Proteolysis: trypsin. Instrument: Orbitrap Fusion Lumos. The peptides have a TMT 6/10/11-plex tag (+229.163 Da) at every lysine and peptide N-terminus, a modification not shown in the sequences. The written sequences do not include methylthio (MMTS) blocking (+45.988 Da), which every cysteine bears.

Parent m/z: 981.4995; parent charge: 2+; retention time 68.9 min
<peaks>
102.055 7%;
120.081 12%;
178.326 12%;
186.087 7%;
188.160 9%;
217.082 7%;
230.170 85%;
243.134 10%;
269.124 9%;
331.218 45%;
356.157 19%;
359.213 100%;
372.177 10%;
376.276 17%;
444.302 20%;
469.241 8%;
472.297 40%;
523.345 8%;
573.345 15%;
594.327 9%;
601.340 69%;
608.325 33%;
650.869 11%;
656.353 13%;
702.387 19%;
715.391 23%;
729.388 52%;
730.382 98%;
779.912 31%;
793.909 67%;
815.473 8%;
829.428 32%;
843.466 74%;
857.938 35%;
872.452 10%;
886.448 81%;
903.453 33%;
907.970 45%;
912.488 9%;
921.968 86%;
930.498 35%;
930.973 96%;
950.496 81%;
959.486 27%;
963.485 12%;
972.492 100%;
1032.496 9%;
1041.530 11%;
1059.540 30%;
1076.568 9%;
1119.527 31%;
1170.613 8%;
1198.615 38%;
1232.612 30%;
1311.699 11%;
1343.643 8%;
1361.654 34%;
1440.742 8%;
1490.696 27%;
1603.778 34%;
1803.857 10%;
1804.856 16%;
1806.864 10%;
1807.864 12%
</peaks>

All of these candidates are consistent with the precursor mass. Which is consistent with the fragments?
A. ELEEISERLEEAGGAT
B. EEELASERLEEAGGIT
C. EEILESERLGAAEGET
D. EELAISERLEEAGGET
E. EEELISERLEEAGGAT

Choice A (ELEEISERLEEAGGAT). Matches among the b and y ions: 21 for A, 5 for B, 12 for C, 5 for D and 17 for E.

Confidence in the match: secure, 99%
Peak assignments: 102.055 y1-H2O; 186.087 AGG internal; 217.082 SE internal; 230.170 intact tag; 243.134 LE internal; 331.218 a1; 359.213 b1; 372.177 LEE internal; 444.302 a2; 472.297 b2; 573.345 a3; 601.340 b3; 608.325 b8^2; 656.353 b9-NH3^2; 702.387 a4; 729.388 b10^2; 730.382 b4; 793.909 b11^2; 815.473 a5; 829.428 b12^2; 843.466 b5; 857.938 b13^2; 886.448 b14^2; 903.453 y9; 912.488 b6-H2O; 921.968 b15^2; 930.498 b6; 972.492 precursor-H2O^2; 1032.496 y10; 1041.530 b7-H2O; 1059.540 b7; 1119.527 y11; 1198.615 b8-NH3; 1232.612 y12; 1311.699 b9-NH3; 1343.643 y13-H2O; 1361.654 y13; 1440.742 b10-NH3; 1490.696 y14; 1603.778 y15